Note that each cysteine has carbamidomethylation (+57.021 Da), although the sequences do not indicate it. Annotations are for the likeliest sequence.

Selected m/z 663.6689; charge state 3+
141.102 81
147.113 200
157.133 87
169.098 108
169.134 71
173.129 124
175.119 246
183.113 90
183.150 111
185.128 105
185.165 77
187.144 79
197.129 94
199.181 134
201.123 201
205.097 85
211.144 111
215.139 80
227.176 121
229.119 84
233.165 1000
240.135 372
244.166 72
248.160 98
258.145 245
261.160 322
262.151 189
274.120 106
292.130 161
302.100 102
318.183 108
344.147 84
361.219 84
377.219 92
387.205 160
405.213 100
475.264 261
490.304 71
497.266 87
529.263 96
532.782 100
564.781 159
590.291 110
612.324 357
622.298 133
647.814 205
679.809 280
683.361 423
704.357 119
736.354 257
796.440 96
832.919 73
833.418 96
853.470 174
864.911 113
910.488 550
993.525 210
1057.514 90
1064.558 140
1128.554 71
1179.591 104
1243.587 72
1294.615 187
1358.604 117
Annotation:
175.12	y1+ +R
262.15	y2+ +S
361.22	y3+ +V
475.26	y4+ +N
612.32	y5+ +H
683.36	y6+ +A
796.44	y7+ +I
853.47	y8+ +G
910.49	y9+ +G
1057.51	y10+ +M(ox)
529.26	y10++
1128.55	y11+ +A
564.78	y11++
1243.59	y12+ +D
622.30	y12++
1358.60	y13+ +D
679.81	y13++
736.35	y14++ +I
864.91	y17++ +GSL
261.16	b2+ +LF
318.18	b3+ +G
405.21	b4+ +S
993.53	y10-CH4SO+
497.27	y10-CH4SO++
1064.56	y11-CH4SO+
532.78	y11-CH4SO++
1179.59	y12-CH4SO+
1294.62	y13-CH4SO+
647.81	y13-CH4SO++
704.36	y14-CH4SO++
832.92	y17-CH4SO++
387.21	b4-H2O+
233.17	a2+
377.22	a4+
157.13	int(IA-CO)
173.13	int(SL-CO)
183.11	int(SL-H2O)
185.13	int(IA)
199.18	int(LI-CO)
201.12	int(SL)
205.10	int(FG)
227.18	int(LI)
229.12	int(ID)
240.14	int(GSL-H2O)
258.15	int(GSL)
274.12	int(FGS-H2O)
292.13	int(FGS)
302.10	int(DDA)
344.15	int(IDD)
833.42	y17-CH4SO++ 13C
Suggested sequence: LFGSLIDDAM(ox)GGIAHNVSR (near certain, 99%)
Elemental formula: C85H137N25O28S; Share of listed intensity explained: 87%; Residues the ladder does not order: L1-F2

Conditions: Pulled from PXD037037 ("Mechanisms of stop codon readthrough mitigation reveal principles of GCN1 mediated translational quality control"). The study's record names Caenorhabditis elegans and Homo sapiens. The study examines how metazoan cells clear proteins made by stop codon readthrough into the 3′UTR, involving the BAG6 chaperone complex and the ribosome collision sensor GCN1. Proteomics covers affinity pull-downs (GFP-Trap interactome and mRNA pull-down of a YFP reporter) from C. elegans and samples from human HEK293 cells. Digest: trypsin. MS/MS on Q Exactive HF, fragmentation by HCD.